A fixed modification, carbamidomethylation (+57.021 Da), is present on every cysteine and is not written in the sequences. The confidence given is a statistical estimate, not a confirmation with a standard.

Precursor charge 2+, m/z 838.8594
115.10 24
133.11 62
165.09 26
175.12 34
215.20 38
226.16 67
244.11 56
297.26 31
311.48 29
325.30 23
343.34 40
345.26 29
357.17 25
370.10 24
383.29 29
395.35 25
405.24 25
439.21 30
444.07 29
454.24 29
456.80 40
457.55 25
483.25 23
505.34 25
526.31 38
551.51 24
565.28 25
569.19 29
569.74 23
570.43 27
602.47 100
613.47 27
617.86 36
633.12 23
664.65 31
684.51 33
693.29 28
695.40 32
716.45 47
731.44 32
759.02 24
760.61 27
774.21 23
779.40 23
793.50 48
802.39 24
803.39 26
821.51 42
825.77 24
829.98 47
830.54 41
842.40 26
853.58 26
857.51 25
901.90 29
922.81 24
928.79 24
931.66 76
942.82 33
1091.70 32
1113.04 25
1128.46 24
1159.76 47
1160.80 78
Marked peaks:
* 175.12 = y1 +R
* 505.34 = y4 +GLC
* 602.47 = y5 +P
* 716.45 = y6 +N
* 931.66 = y8 +SQ
* 1091.70 = y9 +C
* 244.11 = b2 +QD
* 343.34 = b3 +V
* 226.16 = b2-H2O
* 325.30 = b3-H2O
* 439.21 = b4-H2O
* 569.19 = b5-NH3
* 457.55 = b4 or y8-H2O(2+)
* 829.98 = precursor-H2O(2+)
Call: QDVNECSQNPGLCR, near certain, 99%
Mods: only the fixed ones
Formula: C64H105N23O26S2
Intensity explained: 29%
Bonds covered: 8 of 13
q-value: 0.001
Protein: Neurogenic locus notch homolog protein 1 (Notch1, Q01705)
Residues: 177-190
Precursor neutral mass: 1675.704 Da

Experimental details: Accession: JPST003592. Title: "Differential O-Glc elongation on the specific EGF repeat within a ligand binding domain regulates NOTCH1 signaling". The study covers Homo sapiens and Mus musculus. Protease used: trypsin. Acquisition: HCD on Orbitrap Fusion. The fragment scans are low resolution (about ±0.5 m/z).